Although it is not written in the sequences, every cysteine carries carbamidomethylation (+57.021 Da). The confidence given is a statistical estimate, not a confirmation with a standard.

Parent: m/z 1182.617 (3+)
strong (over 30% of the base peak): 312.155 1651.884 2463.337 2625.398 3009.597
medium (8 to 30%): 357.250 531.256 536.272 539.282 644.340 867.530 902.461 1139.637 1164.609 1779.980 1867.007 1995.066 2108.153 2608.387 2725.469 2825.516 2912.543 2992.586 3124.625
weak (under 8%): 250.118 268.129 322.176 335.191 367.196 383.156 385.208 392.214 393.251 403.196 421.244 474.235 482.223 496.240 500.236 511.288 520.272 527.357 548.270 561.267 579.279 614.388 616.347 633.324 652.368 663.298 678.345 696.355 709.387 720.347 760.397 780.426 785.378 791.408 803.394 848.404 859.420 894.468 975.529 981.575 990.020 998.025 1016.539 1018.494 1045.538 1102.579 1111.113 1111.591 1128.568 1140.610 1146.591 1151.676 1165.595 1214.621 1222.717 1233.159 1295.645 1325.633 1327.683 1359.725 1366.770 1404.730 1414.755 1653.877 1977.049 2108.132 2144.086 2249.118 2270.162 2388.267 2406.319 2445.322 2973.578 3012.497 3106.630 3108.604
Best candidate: [-17.0265]-QLPVDPSTVYGQGILQSKPGMGSAGLNPGVSGLPLK
How sure: confident, 99%
Modified residues: cyclisation to pyroglutamate on the N-terminus; Formula: C158H257N41O49S; Share of listed intensity explained: 48%; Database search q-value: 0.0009
Ions assigned: 357.250 (y3) | 527.357 (y5) | 614.388 (y6) | 867.530 (y9) | 981.575 (y10) | 1151.676 (y12) | 1222.717 (y13) | 1366.770 (y15) | 1651.884 (y18) | 1779.980 (y19) | 1867.007 (y20) | 1995.066 (y21) | 2108.153 (y22) | 1111.113 (y23++) | 1139.637 (y24++) | 2406.319 (y25) | 2463.337 (y26) | 2725.469 (y28) | 322.176 (b3) | 421.244 (b4) | 536.272 (b5) | 633.324 (b6) | 1325.633 (b13) | 1977.049 (y21-H2O) | 2445.322 (y26-H2O) | 2608.387 (y27-H2O) | 2992.586 (y31-H2O) | 3108.604 (y32-NH3) | 803.394 (b8-H2O) | 902.461 (b9-H2O) | 393.251 (a4) | 312.155 (internal PVD) | 385.208 (internal PSTV) | 496.240 (internal PVDPS) | 511.288 (internal PGVSGL) | 548.270 (internal PSTVY)

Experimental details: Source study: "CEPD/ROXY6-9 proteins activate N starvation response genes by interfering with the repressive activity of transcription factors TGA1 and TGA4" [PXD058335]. Species sampled: Arabidopsis thaliana. Sample conditions: strain: Col-0; material: root; treatment: biotin 150 µM, 1 h; extract: streptavidin pull-down of biotinylated proteins. Protease used: trypsin. Which instrument? Q Exactive HF. Fragment m/z values are singly charged equivalents where a charge could be assigned, and as recorded otherwise.